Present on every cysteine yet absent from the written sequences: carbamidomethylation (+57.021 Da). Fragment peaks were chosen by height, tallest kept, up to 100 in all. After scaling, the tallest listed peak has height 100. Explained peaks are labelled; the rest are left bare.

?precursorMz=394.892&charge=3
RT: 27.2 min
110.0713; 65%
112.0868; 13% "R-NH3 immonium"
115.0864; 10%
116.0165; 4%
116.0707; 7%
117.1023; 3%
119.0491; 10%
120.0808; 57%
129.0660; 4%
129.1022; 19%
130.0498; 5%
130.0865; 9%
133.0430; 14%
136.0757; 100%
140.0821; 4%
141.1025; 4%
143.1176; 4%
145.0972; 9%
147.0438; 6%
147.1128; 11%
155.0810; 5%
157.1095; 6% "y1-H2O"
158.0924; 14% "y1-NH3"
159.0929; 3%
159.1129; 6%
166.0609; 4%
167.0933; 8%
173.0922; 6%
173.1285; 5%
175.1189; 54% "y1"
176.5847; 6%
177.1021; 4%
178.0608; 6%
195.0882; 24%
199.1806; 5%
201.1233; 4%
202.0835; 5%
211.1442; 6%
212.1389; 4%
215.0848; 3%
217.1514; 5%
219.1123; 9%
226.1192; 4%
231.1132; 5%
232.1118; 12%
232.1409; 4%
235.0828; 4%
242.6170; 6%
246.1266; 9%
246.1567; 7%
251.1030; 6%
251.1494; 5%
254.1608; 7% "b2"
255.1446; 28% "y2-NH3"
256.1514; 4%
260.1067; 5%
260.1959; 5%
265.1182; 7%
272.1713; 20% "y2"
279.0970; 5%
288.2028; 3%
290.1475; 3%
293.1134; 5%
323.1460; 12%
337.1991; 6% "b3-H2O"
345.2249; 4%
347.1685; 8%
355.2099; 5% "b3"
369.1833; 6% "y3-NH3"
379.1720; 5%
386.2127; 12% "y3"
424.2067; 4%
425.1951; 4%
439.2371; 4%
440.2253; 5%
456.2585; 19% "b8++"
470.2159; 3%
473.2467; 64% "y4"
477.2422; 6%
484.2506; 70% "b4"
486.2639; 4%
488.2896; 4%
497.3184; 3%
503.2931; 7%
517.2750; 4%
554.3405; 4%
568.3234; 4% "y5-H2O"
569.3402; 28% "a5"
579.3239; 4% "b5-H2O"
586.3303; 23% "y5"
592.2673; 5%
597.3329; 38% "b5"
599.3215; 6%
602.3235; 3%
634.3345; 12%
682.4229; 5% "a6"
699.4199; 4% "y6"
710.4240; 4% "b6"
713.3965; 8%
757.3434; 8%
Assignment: RPTELLSNPR
Match confidence: confident, 99%
Mods: none
Protein match: Calpain-1 catalytic subunit (CAPN1, G1SJ23)
Location: 87-96
Species: Oryctolagus cuniculus
Measured neutral mass: 1181.654 Da
Order not shown by the fragments: R1-P2
Further peaks fit a co-eluting peptide: GHQFSCVCLHGDR (4+), giving b2 195.0882, y2 290.1475, b3 323.1460, y3 347.1685, b4 470.2159, y6 757.3434

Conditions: The material is from Oryctolagus cuniculus. The sample: material: brain-derived extracellular vesicles. The sample was digested using trypsin. Measurements were performed with Orbitrap Exploris 240 as the instrument.